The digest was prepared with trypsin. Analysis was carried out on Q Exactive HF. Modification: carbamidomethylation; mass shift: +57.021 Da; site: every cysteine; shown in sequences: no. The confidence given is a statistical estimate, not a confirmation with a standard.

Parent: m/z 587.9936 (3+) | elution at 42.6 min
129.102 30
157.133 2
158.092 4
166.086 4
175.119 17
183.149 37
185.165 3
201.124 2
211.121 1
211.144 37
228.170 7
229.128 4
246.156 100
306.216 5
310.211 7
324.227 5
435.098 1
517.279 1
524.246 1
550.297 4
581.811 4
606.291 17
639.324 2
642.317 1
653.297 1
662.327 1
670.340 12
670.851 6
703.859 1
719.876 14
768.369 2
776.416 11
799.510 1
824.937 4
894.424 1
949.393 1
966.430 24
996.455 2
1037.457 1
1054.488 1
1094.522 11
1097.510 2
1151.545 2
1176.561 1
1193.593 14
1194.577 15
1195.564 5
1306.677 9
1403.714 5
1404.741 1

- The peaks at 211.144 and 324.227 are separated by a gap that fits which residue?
  The residue mass of leucine or isoleucine (L/I) is 113.084, which matches the gap of 113.083.

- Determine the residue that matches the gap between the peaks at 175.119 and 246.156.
  The gap is 71.037, which matches alanine (A), residue mass 71.037.

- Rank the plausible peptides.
  LPLVKPTGFREYDAR
Match confidence: secure

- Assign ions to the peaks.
  246.156 is y2+, 183.149 is a2+, 211.144 is b2+, 606.291 is y10++, 175.119 is y1+, 719.876 is y12++, 670.340 is y11++, 776.416 is y13++, 228.170 is int VK, 310.211 is int PLV, 306.216 is b3-H2O+, 324.227 is b3+, 158.092 is y1-NH3+, 550.297 is y14+++, 824.937 is y14++, 229.128 is y2-NH3+, 996.455 is y8-NH3+, 524.246 is y4+